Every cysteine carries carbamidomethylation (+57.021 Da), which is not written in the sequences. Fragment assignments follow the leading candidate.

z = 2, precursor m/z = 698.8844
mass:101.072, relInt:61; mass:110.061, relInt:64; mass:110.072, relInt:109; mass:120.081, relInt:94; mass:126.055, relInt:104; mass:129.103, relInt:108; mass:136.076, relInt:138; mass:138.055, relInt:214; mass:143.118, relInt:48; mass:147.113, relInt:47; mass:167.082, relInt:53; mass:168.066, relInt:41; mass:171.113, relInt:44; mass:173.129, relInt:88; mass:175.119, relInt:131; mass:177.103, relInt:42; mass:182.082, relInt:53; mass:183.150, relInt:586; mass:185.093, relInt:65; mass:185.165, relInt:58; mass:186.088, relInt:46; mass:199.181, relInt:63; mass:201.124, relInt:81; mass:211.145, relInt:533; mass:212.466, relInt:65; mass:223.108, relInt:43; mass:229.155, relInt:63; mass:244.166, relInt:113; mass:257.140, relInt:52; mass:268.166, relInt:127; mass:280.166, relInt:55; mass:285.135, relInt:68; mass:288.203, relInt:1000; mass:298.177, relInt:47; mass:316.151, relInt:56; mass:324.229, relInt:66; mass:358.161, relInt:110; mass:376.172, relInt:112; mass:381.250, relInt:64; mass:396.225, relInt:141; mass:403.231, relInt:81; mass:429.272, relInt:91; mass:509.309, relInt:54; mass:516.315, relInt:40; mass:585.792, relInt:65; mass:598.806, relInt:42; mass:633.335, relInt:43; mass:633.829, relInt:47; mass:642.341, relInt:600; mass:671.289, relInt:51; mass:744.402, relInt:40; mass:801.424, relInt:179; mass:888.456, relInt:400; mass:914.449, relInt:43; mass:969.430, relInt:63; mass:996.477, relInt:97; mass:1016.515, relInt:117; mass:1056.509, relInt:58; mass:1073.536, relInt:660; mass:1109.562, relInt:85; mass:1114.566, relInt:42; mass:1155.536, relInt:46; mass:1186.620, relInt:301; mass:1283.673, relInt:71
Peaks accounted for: 175.119 is y1 | 288.203 is y2 | 403.231 is y3 | 516.315 is y4 | 744.402 is y6 | 801.424 is y7 | 888.456 is y8 | 1016.515 is y9 | 1073.536 is y10 | 1186.620 is y11 | 1283.673 is y12 | 642.341 is y12^2+ | 211.145 is b2 | 324.229 is b3 | 381.250 is b4 | 509.309 is b5 | 1109.562 is b11 | 1056.509 is y10-17 | 633.335 is y12-18^2+ | 633.829 is y12-17^2+ | 183.150 is a2 | 143.118 is int LG-28 | 171.113 is int LG | 186.088 is int GQ | 268.166 is int PLG | 396.225 is int PLGQ | 101.072 is imm(Q)
Ranked matches:
* IPLGQSGNNLDLR	0.65
* IPIGQSGNNLDLR	0.30
Precursor neutral mass: 1395.754 Da

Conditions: Derived from Legionella pneumophila. The protease here was trypsin. Instrument and fragmentation method: Q Exactive, HCD.